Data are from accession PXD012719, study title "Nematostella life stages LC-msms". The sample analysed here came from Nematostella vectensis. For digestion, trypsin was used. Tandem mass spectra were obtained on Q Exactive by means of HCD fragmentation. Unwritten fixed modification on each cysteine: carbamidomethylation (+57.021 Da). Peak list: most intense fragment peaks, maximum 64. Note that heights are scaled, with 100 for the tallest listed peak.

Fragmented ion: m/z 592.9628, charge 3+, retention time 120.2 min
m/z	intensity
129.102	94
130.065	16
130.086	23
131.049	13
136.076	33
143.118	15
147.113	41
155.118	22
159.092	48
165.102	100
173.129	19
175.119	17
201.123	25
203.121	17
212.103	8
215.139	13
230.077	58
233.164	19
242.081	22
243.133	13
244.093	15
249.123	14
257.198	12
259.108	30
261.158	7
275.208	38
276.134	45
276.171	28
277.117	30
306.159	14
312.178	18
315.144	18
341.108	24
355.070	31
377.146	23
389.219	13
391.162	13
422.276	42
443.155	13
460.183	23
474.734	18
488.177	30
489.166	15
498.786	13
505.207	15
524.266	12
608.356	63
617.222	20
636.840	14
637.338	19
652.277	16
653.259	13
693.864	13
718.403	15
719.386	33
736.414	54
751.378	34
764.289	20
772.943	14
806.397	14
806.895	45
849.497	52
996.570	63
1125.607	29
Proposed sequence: FQDNFEFLQWFKK
Match probability: 99%
Formula: C88H117N19O21
Monoisotopic mass: 1775.8671 Da
Precursor mass error: -0.3 ppm
From protein: Microtubule-associated protein RP/EB family member 1 (NEMVEDRAFT_v1g196354, A7RFB4)
Position in protein: 101-113
Order taken from the database: F1-Q2
Labelled peaks: 129.102 -> y1-H2O, 996.570 -> y7, 608.356 -> y4, 230.077 -> internal DN, 736.414 -> y5, 849.497 -> y6, 159.092 -> immonium W, 276.134 -> b2, 422.276 -> y3, 147.113 -> y1, 275.208 -> y2, 751.378 -> y11++, 719.386 -> y5-NH3, 259.108 -> b2-NH3, 488.177 -> b4-NH3, 277.117 -> internal FE, 1125.607 -> y8, 276.171 -> internal FK, 377.146 -> internal DNF, 130.086 -> y1-NH3, 764.289 -> b6-NH3, 637.338 -> y9++ M+1, 233.164 -> internal FL-CO, 315.144 -> internal QW, 652.277 -> b5, 244.093 -> internal QD, 505.207 -> b4, 806.397 -> y12-H2O++, 249.123 -> internal FE-CO, 636.840 -> y9++, 391.162 -> b3, 693.864 -> y10++, 389.219 -> internal FLQ, 498.786 -> y7++, 257.198 -> y2-H2O, 261.158 -> internal FL